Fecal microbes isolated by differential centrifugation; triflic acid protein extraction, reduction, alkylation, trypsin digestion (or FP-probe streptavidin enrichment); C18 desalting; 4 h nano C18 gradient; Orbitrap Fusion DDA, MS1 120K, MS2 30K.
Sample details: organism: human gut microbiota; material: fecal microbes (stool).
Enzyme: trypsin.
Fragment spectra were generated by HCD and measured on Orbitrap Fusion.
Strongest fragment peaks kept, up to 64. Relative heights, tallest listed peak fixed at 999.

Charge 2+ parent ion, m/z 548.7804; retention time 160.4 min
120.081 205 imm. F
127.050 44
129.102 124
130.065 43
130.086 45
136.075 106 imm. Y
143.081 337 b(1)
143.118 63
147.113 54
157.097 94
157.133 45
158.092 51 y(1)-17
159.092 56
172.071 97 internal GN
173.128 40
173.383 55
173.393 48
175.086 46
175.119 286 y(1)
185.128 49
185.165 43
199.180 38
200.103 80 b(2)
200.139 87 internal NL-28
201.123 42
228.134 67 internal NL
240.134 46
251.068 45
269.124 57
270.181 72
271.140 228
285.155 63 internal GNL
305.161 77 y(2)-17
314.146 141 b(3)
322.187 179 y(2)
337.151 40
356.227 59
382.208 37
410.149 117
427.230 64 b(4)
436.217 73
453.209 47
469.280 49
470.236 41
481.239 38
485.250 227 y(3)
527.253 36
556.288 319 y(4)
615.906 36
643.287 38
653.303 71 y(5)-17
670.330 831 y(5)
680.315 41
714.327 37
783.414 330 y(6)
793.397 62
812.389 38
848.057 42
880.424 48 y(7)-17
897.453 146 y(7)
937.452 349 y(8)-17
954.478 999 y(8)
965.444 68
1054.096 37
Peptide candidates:
  (+43.01)-VGNLNAYFR, probability 0.85
Mods: carbamylation on the N-terminus
Elemental formula: C49H73N15O14
Calculated mass: 1095.5461 Da
Precursor mass error: +0.1 ppm
Matched intensity: 69%
Cleavages seen: 8 of 8
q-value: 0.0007
Order not shown by the fragments: none